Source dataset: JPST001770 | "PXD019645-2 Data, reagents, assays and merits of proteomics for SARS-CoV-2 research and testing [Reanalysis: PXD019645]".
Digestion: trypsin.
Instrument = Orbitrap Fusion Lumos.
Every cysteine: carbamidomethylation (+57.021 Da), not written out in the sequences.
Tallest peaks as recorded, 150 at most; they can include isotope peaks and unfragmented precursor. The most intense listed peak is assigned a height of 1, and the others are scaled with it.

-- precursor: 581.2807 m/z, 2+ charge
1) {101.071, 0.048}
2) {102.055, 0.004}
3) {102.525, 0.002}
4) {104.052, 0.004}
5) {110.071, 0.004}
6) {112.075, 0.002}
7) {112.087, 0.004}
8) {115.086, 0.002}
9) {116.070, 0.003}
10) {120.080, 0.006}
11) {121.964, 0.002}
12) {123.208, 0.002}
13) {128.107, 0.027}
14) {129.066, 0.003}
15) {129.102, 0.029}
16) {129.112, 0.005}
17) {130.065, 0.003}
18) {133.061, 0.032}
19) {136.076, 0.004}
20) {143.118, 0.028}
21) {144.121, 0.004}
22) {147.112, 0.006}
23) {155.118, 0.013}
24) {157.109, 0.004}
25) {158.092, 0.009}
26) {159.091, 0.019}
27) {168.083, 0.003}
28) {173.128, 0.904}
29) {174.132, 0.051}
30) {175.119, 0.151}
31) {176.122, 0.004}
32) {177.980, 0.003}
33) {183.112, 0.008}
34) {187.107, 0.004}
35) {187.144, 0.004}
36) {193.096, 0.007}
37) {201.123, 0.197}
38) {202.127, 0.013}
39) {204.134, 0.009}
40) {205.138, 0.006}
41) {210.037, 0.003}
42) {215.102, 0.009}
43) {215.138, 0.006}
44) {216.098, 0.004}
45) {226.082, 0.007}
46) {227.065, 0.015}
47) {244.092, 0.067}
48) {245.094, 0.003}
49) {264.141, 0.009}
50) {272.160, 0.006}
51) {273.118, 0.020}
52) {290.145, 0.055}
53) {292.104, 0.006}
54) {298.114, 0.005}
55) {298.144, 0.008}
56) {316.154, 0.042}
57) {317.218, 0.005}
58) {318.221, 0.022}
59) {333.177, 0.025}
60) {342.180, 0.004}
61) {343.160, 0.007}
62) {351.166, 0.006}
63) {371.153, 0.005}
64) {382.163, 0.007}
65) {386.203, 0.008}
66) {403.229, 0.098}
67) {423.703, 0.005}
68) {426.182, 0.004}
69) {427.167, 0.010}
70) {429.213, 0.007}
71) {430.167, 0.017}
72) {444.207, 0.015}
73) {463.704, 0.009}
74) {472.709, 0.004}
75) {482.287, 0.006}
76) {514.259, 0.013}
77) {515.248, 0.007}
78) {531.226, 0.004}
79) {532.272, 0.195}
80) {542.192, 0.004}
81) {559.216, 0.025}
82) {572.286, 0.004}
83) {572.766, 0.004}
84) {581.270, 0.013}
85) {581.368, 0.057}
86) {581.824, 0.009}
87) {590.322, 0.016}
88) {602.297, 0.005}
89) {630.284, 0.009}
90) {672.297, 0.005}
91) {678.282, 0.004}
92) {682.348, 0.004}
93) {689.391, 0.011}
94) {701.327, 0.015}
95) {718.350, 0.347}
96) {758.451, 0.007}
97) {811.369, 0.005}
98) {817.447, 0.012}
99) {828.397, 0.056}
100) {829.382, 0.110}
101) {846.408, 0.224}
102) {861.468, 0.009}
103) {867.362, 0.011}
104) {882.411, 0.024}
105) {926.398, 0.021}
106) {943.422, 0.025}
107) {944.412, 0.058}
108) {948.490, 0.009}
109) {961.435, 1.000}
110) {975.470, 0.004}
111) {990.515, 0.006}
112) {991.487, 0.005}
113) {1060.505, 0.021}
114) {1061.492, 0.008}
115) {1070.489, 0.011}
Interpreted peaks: [(101.071, "imm Q"), (102.055, "imm E"), (112.087, "imm R-NH3"), (129.112, "imm R"), (157.109, "y1-H2O"), (158.092, "y1-NH3"), (159.091, "imm W"), (173.128, "a2"), (174.132, "a2 13C"), (175.119, "y1"), (176.122, "y1 13C"), (183.112, "b2-H2O"), (187.107, "internal VD-CO"), (201.123, "b2"), (202.127, "b2 13C"), (215.102, "internal VD"), (216.098, "internal DQ-CO"), (244.092, "internal DQ"), (245.094, "internal DQ 13C"), (273.118, "y2-NH3"), (290.145, "y2"), (343.160, "internal VDQ"), (351.166, "y5-NH3²⁺"), (386.203, "y3-NH3"), (403.229, "y3"), (423.703, "y6²⁺"), (429.213, "internal WEI"), (444.207, "b4"), (472.709, "y7-NH3²⁺"), (514.259, "y4-H2O"), (515.248, "y4-NH3"), (532.272, "y4"), (559.216, "internal DQWE"), (572.766, "parent-NH3²⁺"), (630.284, "b5"), (701.327, "y5-NH3"), (718.350, "y5"), (828.397, "y6-H2O"), (829.382, "y6-NH3"), (846.408, "y6"), (943.422, "y7-H2O"), (944.412, "y7-NH3"), (961.435, "y7"), (1060.505, "y8")]
Ranking:
1. TVDQWEIDR [almost certain, 99%]
Modified residues: none; Chemical formula: C50H76N14O18; Cleavages seen: 8 of 8; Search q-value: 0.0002; Precursor neutral mass: 1160.547 Da; Stretches of unproven order: none